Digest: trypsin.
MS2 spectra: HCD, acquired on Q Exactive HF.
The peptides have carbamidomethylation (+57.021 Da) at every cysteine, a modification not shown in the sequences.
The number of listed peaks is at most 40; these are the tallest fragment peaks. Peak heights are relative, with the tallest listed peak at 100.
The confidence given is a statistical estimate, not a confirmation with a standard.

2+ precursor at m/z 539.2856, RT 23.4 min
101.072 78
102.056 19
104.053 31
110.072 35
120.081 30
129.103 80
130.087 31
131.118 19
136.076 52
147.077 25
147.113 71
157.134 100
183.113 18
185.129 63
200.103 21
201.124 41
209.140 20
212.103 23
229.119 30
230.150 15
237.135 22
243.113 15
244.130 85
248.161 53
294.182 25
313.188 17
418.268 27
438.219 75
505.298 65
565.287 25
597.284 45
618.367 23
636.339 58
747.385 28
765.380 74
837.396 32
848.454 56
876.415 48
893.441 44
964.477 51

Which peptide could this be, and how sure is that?
LAQEMSGITK (confident, 99%)

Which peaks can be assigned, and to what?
[(147.11, "y1+"), (248.16, "y2+"), (418.27, "y4+"), (505.30, "y5+"), (636.34, "y6+"), (765.38, "y7+"), (893.44, "y8+"), (964.48, "y9+"), (185.13, "b2+"), (313.19, "b3+"), (129.10, "y1-H2O+"), (130.09, "y1-NH3+"), (230.15, "y2-H2O+"), (876.42, "y8-NH3+"), (438.22, "y8-H2O++"), (157.13, "a2+"), (200.10, "int(AQ)"), (101.07, "immonium Q"), (102.06, "immonium E"), (104.05, "immonium M")]